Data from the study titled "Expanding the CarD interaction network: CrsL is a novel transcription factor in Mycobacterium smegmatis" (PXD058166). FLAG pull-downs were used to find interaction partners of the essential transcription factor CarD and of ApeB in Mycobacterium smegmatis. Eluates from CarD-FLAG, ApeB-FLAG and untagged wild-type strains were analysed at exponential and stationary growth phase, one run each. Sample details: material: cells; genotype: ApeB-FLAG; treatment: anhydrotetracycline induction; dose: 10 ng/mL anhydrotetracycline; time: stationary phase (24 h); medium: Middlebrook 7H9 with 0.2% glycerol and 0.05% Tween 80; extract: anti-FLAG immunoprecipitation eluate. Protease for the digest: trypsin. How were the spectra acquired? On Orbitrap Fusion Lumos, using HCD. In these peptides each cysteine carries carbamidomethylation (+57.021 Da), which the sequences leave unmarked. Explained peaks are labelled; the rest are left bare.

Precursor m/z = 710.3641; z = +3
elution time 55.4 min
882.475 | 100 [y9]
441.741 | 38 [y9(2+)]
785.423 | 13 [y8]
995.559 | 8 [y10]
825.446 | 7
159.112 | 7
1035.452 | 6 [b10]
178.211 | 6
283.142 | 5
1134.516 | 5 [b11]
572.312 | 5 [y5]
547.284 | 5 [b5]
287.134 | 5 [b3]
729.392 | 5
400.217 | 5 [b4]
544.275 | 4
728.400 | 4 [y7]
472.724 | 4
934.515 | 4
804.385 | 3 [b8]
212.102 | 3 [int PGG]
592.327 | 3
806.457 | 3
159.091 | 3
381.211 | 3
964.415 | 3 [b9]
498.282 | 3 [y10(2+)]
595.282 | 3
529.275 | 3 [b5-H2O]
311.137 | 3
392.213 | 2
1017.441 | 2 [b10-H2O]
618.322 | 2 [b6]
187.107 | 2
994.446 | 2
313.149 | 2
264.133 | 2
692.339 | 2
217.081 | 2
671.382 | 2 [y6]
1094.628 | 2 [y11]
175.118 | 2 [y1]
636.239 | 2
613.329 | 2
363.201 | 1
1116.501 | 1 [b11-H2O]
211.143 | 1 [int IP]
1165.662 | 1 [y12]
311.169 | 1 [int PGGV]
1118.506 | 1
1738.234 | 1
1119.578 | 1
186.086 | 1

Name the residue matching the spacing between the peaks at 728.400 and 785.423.
Gap 57.023: glycine (G), residue mass 57.021.

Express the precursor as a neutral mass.
2128.070 Da, calculated as (m/z − 1.00728) × 3.

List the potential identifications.
SAQLFADACAVIPGGVNSPVR
How sure: confident, 99%

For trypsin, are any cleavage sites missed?
No site was missed.

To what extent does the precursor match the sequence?
The mass error is -1.4 ppm, as the calculated m/z is 710.3651.

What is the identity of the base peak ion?
The peak at m/z 882.475 comes from y9, that is, the last 9 residues (PGGVNSPVR), charge 1+.

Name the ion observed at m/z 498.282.
Peak m/z 498.282 -> y10(2+): the last 10 residues (IPGGVNSPVR), charge 2+.